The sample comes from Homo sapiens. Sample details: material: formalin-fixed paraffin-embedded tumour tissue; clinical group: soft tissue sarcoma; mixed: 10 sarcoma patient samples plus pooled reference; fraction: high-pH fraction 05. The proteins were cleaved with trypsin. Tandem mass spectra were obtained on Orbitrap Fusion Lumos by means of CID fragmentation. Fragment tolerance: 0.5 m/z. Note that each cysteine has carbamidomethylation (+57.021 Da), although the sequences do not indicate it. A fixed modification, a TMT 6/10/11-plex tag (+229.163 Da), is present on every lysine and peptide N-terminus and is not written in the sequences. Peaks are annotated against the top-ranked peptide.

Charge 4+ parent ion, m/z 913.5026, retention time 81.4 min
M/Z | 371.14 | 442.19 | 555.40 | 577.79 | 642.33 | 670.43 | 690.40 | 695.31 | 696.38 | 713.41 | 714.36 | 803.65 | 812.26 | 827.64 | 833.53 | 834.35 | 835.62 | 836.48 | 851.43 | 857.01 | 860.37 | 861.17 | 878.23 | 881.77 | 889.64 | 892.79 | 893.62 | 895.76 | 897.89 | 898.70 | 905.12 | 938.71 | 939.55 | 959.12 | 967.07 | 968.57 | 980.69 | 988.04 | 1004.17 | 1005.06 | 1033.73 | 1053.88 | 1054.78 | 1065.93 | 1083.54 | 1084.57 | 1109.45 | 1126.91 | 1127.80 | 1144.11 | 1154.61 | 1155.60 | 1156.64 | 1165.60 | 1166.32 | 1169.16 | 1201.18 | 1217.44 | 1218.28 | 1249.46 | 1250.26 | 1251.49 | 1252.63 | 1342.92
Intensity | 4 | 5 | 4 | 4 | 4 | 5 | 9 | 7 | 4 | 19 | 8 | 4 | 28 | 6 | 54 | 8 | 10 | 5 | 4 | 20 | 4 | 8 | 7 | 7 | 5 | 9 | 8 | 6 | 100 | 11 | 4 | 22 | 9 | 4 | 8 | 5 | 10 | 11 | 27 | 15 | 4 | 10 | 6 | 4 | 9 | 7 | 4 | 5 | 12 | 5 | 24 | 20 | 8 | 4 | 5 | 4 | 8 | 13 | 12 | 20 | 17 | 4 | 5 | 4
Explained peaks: no assignments
Top candidate: no reliable match
Neutral mass: 3649.981 Da